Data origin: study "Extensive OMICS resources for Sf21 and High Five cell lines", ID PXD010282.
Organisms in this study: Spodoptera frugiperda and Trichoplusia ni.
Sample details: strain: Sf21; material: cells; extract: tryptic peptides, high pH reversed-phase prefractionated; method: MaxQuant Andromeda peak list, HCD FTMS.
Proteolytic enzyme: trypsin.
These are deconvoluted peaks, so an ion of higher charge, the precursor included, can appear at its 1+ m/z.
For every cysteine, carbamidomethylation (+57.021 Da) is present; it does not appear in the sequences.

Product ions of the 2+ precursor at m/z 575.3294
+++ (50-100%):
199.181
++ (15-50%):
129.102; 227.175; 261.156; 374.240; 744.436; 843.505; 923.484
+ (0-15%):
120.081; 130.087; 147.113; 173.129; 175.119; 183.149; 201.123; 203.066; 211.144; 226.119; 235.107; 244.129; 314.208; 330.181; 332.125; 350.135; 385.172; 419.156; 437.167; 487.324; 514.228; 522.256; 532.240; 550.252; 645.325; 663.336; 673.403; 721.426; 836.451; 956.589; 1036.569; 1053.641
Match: LLSDFSLLNK
Match probability: 99%
Alternative assignments: -
Modifications: none
Chemical formula: C53H88N12O16
Mass error: +0.1 ppm
Matched intensity: 69%
Protein's organism: Spodoptera frugiperda
Neutral mass: 1148.644 Da
Order not shown by the fragments: F5-S6
Peak annotations: {"120.081": "imm. F", "129.102": "y1-H2O", "130.087": "y1-NH3", "147.113": "y1", "173.129": "int LS-CO", "199.181": "a2", "201.123": "int LS", "203.066": "int SD", "227.175": "b2", "235.107": "int FS", "244.129": "y2-NH3", "261.156": "y2", "314.208": "b3", "332.125": "int SDF-H2O", "350.135": "int SDF", "374.240": "y3", "437.167": "int SDFS", "487.324": "y4", "645.325": "b6-H2O", "663.336": "b6", "721.426": "y6", "836.451": "y7", "923.484": "y8", "1036.569": "y9"}